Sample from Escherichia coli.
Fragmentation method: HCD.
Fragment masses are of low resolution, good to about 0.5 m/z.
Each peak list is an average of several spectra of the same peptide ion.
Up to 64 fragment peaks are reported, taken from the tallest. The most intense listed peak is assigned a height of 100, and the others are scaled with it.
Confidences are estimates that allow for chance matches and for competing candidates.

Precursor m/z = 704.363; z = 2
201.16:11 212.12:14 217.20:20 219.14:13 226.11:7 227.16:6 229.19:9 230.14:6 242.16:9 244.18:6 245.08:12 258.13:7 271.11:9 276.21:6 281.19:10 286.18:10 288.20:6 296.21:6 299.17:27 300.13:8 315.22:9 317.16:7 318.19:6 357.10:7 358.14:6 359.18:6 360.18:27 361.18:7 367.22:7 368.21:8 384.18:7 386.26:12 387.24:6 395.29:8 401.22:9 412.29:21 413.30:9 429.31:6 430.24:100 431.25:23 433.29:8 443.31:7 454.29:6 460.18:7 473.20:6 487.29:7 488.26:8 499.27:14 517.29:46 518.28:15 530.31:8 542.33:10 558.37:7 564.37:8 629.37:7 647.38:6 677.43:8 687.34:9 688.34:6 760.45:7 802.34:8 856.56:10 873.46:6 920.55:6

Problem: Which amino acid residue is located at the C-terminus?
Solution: L/I = leucine or isoleucine.

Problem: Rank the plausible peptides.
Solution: MLDLGFTLSPGGSI [very strong, 99%]

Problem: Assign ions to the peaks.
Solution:
* 219.14 = y2
* 276.21 = y3
* 430.24 = y5
* 517.29 = y6
* 245.08 = b2
* 360.18 = b3
* 473.20 = b4
* 530.31 = b5
* 677.43 = b6
* 201.16 = y2-H2O
* 258.13 = y3-H2O
* 315.22 = y4-H2O
* 412.29 = y5-H2O
* 499.27 = y6-H2O
* 760.45 = b7-H2O
* 873.46 = b8-H2O
* 217.20 = a2
* 361.18 = b3+i
* 431.25 = y5+i
* 518.28 = y6+i

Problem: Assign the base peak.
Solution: The identity of the m/z 430.24 peak is y5: the last 5 residues (PGGSI), charge 1+.

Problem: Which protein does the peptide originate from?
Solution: HTH-type transcriptional regulator GntR (gntR, P0ACP5), residues 318 to 331.